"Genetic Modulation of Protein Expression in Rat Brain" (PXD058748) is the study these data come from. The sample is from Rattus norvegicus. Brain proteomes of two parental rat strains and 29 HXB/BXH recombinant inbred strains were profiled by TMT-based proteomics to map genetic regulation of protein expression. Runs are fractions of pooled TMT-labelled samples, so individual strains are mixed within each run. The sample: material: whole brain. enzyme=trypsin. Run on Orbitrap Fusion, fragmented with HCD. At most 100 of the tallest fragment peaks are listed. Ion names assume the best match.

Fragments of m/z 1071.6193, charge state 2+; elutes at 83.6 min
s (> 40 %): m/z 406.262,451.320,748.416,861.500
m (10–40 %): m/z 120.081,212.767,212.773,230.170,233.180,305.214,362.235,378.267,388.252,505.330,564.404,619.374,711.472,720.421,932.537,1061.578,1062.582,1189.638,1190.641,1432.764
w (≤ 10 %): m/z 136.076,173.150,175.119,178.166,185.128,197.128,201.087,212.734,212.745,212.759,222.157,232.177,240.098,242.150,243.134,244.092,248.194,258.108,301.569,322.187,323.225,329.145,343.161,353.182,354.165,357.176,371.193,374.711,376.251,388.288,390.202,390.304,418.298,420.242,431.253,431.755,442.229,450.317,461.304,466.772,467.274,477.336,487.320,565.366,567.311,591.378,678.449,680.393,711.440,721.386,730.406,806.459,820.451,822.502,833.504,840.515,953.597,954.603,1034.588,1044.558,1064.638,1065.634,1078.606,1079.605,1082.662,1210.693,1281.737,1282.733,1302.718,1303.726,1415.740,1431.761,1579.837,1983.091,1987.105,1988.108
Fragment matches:
451.320: y1 +K[TMTpro]
564.404: y2 +I
711.472: y3 +F
840.515: y4 +E
953.597: y5 +L
1210.693: y7 +EQ
1281.737: y8 +A
406.262: b1 +[TMTpro]-T
505.330: b2 +V
619.374: b3 +N
748.416: b4 +E
861.500: b5 +L
932.537: b6 +A
1061.578: b7 +E
1189.638: b8 +Q
1302.718: b9 +L
1431.761: b10 +E
822.502: y4-H2O
1064.638: y6-NH3
487.320: b2-H2O
730.406: b4-H2O
1044.558: b7-NH3
378.267: a1
477.336: a2
591.378: a3
720.421: a4
833.504: a5
185.128: internal-LA
201.087: internal-AE
240.098: internal-EQ-H2O
242.150: internal-QL
243.134: internal-EL
244.092: internal-NE
258.108: internal-EQ
329.145: internal-AEQ
343.161: internal-VNE
353.182: internal-EQL-H2O
357.176: internal-NEL
371.193: internal-EQL
390.202: internal-LEF
442.229: internal-LAEQ
120.081: imm(F)
305.214: whole tag
1065.634: y6-NH3 M+1
1190.641: b8 M+1
1282.733: y8 M+1
Leading candidate: [TMTpro]-TVNELAEQLEFIK[TMTpro]
Estimated confidence: 0.99
Calculated mass: 2141.2229 Da
Precursor error: +0.5 ppm
Share of listed intensity explained: 67%
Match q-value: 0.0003
Protein match: Laminin subunit beta-1 (Lamb1, A0A8I5ZQ25)
Location: 1346-1358
Taxon: Rattus norvegicus
Stretches of unproven order: none